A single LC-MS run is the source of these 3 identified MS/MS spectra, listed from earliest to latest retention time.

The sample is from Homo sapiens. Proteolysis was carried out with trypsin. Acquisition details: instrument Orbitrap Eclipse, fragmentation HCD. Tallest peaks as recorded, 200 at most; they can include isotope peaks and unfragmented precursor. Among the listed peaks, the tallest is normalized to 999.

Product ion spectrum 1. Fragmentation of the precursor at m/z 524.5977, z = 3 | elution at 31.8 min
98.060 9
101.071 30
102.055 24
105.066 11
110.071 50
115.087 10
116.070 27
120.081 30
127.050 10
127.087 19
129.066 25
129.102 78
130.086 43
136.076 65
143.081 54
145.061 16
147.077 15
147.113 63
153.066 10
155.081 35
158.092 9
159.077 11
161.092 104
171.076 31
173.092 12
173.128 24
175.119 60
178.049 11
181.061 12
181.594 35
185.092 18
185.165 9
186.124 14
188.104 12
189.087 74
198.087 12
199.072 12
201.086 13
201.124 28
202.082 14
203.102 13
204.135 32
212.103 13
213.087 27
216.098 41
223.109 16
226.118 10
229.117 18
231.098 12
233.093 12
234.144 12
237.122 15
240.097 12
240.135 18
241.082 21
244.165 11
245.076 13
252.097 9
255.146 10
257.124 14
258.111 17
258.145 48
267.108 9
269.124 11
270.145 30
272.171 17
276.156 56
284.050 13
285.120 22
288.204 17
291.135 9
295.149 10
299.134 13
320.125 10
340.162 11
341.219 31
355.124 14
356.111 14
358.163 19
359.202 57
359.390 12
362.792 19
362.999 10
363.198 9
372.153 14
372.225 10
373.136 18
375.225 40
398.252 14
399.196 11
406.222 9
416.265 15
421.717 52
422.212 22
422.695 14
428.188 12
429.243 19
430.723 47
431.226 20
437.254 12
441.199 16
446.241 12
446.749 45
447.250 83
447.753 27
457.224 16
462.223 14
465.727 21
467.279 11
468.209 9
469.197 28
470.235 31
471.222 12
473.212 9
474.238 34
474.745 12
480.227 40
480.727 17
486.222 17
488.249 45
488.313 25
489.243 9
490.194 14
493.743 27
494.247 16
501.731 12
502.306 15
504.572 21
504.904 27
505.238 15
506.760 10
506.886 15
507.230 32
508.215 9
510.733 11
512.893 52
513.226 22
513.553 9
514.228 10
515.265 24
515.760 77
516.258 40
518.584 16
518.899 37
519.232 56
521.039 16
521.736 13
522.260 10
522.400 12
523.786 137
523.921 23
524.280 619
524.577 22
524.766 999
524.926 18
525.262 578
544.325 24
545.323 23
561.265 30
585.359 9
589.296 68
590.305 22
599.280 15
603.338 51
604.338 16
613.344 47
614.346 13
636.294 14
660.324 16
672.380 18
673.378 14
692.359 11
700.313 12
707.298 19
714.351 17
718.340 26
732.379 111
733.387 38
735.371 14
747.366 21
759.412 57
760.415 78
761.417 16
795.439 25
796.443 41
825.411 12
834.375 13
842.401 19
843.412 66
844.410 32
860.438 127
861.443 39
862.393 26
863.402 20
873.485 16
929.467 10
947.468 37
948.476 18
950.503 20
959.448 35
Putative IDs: {"RAVASQPDSVDAAER": 0.90}
Modified residues: none
Order not shown by the fragments: R1-A4, S5-Q6, S9-V10, A13-E14
Explained peaks: 101.071 imm Q, 102.055 imm E, 158.092 y1-NH3, 175.119 y1, 188.104 y3++, 398.252 b4, 422.695 y8-H2O++, 446.241 y4, 471.222 y9-H2O++, 480.227 y9++, 480.727 y9++ isotope, 561.265 y5, 613.344 b6, 614.346 b6 isotope, 747.366 y7, 862.393 y8, 863.402 y8 isotope, 959.448 y9
Likely interfering peptide: GGSTSYGTGSETESPR, charge 3, m/z 524.90; its peaks: 202.082 b3, 272.171 y2, 359.202 y3, 488.249 y4, 589.296 y5, 718.340 y6

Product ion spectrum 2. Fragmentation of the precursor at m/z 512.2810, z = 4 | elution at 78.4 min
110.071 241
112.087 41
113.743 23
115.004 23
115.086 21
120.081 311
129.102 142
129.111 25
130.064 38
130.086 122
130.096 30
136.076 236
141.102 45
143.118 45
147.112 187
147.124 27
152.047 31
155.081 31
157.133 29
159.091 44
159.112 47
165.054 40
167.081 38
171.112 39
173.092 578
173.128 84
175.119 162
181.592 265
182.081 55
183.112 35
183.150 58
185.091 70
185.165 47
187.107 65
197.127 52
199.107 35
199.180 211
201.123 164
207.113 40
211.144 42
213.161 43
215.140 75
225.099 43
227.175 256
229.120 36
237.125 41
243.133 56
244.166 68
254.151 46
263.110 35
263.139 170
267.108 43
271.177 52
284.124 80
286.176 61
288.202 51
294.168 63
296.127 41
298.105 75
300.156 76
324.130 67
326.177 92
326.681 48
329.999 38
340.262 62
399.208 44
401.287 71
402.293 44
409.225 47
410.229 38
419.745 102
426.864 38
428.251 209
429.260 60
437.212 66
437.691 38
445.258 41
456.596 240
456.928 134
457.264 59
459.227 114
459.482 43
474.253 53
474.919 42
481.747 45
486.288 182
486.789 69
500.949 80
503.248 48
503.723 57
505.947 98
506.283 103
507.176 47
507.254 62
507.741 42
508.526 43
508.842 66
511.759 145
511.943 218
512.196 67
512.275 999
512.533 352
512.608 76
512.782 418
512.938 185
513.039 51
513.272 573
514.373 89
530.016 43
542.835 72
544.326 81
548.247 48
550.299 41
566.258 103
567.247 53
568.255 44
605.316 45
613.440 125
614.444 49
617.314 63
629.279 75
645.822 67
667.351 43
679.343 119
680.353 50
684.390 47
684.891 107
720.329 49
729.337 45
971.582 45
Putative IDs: {"LEGHELPADLPPHLVPPSK": 0.99}
Modified residues: none
Order not shown by the fragments: L1-E2, P7-D9, P11-V15, P16-S18
Explained peaks: 110.071 imm H, 129.102 y1-H2O, 130.086 y1-NH3, 147.112 y1, 215.140 a2, 243.133 b2, 284.124 internal-PAD, 300.156 b3, 324.130 internal-EGH, 428.251 y4, 437.212 b4, 445.258 internal-LPPH, 456.596 y13+++, 456.928 y13+++ isotope, 457.264 y13+++ 2nd isotope, 486.288 y9++, 486.789 y9++ isotope, 542.835 y10++, 544.326 internal-PPHLV, 548.247 b5-H2O, 566.258 b5, 679.343 b6, 684.390 y13++

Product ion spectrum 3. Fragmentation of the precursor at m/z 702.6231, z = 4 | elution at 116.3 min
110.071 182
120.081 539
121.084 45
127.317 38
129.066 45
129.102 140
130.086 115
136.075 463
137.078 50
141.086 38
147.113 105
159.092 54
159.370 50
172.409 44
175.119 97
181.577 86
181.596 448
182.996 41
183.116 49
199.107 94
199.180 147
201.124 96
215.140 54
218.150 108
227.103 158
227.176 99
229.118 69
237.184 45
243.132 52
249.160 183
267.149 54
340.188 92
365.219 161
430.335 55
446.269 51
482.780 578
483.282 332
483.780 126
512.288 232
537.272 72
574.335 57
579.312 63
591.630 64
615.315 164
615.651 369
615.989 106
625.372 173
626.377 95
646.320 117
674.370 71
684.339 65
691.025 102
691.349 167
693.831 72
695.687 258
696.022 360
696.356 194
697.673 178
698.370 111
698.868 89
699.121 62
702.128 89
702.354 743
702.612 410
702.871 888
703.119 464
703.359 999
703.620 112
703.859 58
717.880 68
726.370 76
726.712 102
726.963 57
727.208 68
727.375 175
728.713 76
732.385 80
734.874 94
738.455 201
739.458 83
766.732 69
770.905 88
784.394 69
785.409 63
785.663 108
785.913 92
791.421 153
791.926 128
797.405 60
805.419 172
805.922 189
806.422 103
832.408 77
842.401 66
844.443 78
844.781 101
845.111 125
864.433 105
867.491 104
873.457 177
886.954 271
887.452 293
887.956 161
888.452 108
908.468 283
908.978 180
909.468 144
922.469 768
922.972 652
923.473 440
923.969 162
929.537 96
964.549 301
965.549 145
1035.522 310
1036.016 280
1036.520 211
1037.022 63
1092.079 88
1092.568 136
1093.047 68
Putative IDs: {"YLYEIARRHPYFYAPELLFFAK": 0.99}
Modified residues: none
Order not shown by the fragments: Y1-L2, Y3-F12
Explained peaks: 110.071 imm H, 120.081 imm F, 121.084 imm F isotope, 129.102 y1-H2O, 130.086 y1-NH3, 136.075 imm Y, 137.078 imm Y isotope, 147.113 y1, 183.116 y3++, 199.107 internal-PE-CO, 199.180 internal-LL-CO, 201.124 y2-NH3, 215.140 internal-EI-CO, 218.150 y2, 227.103 internal-PE, 227.176 internal-LL, 243.132 internal-EI, 249.160 a2, 340.188 internal-PEL, 365.219 y3, 482.780 y8++, 483.282 y8++ isotope, 483.780 y8++ 2nd isotope, 512.288 y4, 591.630 b13+++, 615.315 b14+++, 625.372 y5, 626.377 y5 isotope, 698.370 p-NH3++++, 738.455 y6, 739.458 y6 isotope, 805.419 b12++, 805.922 b12++ isotope, 806.422 b12++ 2nd isotope, 844.443 y20+++, 844.781 y20+++ isotope, 845.111 y20+++ 2nd isotope, 867.491 y7, 886.954 b13++, 887.452 b13++ isotope, 887.956 b13++ 2nd isotope, 888.452 b13++ 3rd isotope, 922.469 b14++, 922.972 b14++ isotope, 923.473 b14++ 2nd isotope, 923.969 b14++ 3rd isotope, 964.549 y8, 965.549 y8 isotope, 1035.522 b16++, 1036.016 b16++ isotope, 1036.520 b16++ 2nd isotope, 1037.022 b16++ 3rd isotope